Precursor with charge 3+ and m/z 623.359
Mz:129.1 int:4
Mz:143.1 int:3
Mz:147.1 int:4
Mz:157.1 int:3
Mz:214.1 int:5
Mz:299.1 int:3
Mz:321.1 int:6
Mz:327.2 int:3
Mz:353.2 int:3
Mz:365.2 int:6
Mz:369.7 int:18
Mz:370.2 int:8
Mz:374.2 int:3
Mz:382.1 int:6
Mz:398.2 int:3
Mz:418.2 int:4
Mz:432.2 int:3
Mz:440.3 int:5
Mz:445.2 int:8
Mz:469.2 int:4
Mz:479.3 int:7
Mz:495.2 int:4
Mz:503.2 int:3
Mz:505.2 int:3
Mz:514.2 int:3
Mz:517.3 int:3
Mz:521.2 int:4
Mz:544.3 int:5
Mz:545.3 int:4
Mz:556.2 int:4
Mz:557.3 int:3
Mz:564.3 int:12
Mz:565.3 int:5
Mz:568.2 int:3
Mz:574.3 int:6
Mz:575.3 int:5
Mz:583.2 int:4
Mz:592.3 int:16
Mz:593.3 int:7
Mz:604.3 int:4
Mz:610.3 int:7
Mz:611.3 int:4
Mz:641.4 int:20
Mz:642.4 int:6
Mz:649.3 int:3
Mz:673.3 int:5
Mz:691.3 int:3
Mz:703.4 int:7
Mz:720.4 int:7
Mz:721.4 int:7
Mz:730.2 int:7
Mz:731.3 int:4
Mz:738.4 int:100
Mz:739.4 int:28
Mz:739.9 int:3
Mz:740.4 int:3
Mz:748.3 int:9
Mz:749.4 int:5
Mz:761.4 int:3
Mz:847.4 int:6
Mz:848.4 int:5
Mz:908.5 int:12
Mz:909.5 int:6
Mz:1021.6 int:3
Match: SSGFAAAVGVLGLPPVANLK
Conf.: 0.99
PTMs: none
Monoisotopic mass: 1867.0567 Da
Protein match: Sulfotransferase (Tery_1481, Q115Q4)
Protein positions: 106-125
Measured neutral mass: 1867.055 Da
Fragment ions: {"369.7": "y7(2+)", "374.2": "y3", "432.2": "b5-H2O", "445.2": "y4", "521.2": "b6", "544.3": "y5", "564.3": "a7", "574.3": "b7-H2O", "592.3": "b7", "593.3": "b7+i", "641.4": "y6", "642.4": "y6+i", "691.3": "b8", "738.4": "y7", "739.4": "y7+i", "748.3": "b9", "749.4": "b9+i", "847.4": "b10", "908.5": "y9", "909.5": "y9+i", "1021.6": "y10"}

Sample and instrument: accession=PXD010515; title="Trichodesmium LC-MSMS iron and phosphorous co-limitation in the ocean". Biological source: Trichodesmium erythraeum IMS101. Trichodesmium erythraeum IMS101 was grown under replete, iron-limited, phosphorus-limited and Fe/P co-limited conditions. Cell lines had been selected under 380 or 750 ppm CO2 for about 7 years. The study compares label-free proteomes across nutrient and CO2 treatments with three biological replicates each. Experimental condition: strain: IMS101. Protein cleavage by trypsin. MS instrument: Orbitrap Fusion. The fragment scans are low resolution (about ±0.5 m/z).